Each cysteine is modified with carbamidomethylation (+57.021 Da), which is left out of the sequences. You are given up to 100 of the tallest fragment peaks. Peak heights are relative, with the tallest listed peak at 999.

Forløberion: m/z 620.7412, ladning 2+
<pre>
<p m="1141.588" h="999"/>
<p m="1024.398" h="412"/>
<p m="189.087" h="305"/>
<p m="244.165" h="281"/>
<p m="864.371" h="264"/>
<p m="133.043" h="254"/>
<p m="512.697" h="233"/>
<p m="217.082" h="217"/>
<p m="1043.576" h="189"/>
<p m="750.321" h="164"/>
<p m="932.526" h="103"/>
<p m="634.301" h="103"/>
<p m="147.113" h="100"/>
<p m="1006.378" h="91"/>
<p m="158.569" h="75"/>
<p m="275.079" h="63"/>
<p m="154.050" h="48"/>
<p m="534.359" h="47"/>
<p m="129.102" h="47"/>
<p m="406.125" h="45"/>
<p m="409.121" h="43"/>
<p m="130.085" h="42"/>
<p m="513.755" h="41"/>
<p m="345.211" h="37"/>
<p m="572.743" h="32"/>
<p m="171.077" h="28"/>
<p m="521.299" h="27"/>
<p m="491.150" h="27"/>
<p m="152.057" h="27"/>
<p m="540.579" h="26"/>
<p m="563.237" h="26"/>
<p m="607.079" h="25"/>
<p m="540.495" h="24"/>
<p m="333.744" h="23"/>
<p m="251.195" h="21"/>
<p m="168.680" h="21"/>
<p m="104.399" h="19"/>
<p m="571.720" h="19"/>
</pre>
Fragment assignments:
147.113 → y1
244.165 → y2
345.211 → y3
750.321 → y6
864.371 → y7
1024.398 → y8
512.697 → y8++
217.082 → b2
491.150 → b4
129.102 → y1-H2O
130.085 → y1-NH3
1006.378 → y8-H2O
189.087 → a2
275.079 → int(CN)
133.043 → Imm-C(cam)
Ranking: {"SECNMCNTPK": 0.99}
Molecular formula: C46H77N15O19S3
Mass error: -0.3 ppm
Matched intensity: 56%
Source protein: Zinc finger Ran-binding domain-containing protein 2 (ZRANB2, O95218)
Taxon: Homo sapiens
Residues the ladder does not order: S1-E2, M5-N7

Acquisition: Taxonomy: Homo sapiens. Recorded for this sample: strain: HCT116; material: cells; treatment: DSP crosslinking; extract: immunoprecipitation, on-bead tryptic digest. Cleavage enzyme: trypsin. Measurements were performed with Q Exactive Plus as the instrument. The software merged each recognised isotope cluster into one peak at charge 1.